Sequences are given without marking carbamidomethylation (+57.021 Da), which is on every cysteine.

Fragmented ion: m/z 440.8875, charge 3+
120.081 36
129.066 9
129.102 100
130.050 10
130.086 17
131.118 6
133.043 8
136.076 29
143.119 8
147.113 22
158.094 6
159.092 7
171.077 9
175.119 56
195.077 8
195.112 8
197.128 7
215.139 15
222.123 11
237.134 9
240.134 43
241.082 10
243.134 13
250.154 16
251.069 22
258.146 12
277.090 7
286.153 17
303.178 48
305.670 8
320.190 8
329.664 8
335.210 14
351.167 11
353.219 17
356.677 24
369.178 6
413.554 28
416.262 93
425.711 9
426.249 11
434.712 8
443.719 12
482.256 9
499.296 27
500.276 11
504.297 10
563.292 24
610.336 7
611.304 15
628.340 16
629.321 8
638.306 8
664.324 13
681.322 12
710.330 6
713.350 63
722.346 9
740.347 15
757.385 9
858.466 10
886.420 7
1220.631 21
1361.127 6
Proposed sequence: EKLQ[+0.9840]EEM[+15.9949]LQR
ID confidence: 99%
Molecular formula: C54H93N15O21S; Calculated mass: 1319.6391 Da; Share of listed intensity explained: 38%; Cleavages seen: 7 of 9; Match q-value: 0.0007; Order taken from the database: E1-K2, L3-Q4
Peak assignments: 158.094 y1-NH3, 175.119 y1, 240.134 b2-H2O, 258.146 b2, 286.153 y2-NH3, 303.178 y2, 353.219 b3-H2O, 416.262 y3, 482.256 b4-H2O, 499.296 y4-CH4SO, 500.276 b4, 563.292 y4, 611.304 b5-H2O, 628.340 y5-CH4SO, 629.321 b5, 740.347 b6-H2O, 757.385 y6-CH4SO

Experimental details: In terms of species, the sample is from Homo sapiens. The proteins had been digested by trypsin.